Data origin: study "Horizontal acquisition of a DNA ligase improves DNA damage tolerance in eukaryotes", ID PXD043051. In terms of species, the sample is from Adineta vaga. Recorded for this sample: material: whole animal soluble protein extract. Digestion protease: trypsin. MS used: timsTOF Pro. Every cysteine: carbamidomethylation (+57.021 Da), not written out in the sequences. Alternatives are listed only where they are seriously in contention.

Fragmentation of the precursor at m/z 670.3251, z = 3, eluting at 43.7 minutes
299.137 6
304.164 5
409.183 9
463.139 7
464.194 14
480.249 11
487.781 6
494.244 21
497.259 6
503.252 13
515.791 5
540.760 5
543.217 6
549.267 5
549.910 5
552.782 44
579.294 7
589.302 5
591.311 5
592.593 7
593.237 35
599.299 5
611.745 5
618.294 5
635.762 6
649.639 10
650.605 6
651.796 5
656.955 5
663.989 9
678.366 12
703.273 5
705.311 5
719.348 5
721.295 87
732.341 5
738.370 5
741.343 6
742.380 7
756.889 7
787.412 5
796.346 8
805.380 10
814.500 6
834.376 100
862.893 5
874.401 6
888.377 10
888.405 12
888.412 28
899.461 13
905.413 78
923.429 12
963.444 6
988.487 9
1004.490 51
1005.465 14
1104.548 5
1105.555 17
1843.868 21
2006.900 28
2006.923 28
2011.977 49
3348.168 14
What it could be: {"AEDKTPYTVVALQECER": 0.99}
Mods: only the fixed ones
Explained intensity: 54%
Precursor neutral mass: 2007.953 Da
Assignments: 304.16 y(2) | 464.19 y(3) | 593.24 y(4) | 721.30 y(5) | 834.38 y(6) | 905.41 y(7) | 1004.49 y(8) | 805.38 b(7) | 503.25 b(9)^2 | 1104.55 b(10) | 552.78 b(10)^2 | 703.27 y(5)-18 | 409.18 y(6)-17^2 | 888.38 y(7)-17 | 888.41 b(8)-18 | 494.24 b(9)-18^2 | 579.29 b(11)-18^2